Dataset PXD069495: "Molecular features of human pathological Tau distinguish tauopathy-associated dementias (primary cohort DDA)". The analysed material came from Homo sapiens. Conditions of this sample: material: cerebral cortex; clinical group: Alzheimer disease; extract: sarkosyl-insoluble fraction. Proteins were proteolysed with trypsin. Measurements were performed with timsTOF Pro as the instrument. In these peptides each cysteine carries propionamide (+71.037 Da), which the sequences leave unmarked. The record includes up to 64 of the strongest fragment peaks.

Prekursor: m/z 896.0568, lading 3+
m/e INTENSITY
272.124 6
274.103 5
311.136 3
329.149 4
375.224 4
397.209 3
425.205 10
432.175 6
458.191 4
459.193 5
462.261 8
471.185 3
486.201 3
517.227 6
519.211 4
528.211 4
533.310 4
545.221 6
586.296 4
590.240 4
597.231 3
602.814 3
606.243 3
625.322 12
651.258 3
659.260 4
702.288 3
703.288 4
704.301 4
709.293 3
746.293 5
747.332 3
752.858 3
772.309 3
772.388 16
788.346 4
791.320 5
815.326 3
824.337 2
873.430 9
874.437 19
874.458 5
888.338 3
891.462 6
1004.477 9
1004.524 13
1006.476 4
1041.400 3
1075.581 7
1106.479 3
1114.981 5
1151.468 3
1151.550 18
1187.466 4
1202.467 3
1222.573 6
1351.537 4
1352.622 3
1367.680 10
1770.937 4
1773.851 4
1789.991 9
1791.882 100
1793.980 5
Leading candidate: [Acetyl]-AASGESGTSGGGGSTEEAFMTFYSEVK, probability 0.99
Modified residues: acetylation on the N-terminus; Elemental formula: C113H168N28O46S; Error: +3.6 ppm; Explained intensity: 30%; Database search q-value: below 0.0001; From protein: DnaJ homolog subfamily C member 8 (DNAJC8, O75937); Residues: 2-28; Order not shown by the fragments: A1-S3, G7-T8, S9-E17, E25-K27
Explained peaks:
375.224 → y3
462.261 → y4
625.322 → y5
772.388 → y6
873.430 → y7
1004.477 → y8
1151.550 → y9
1222.573 → y10
1114.981 → y22 2+
272.124 → b3
329.149 → b4
458.191 → b5
545.221 → b6
703.288 → b8
1106.479 → y22-NH3 2+
311.136 → b4-H2O
772.309 → b9-H2O
517.227 → a6
274.103 → SGE internal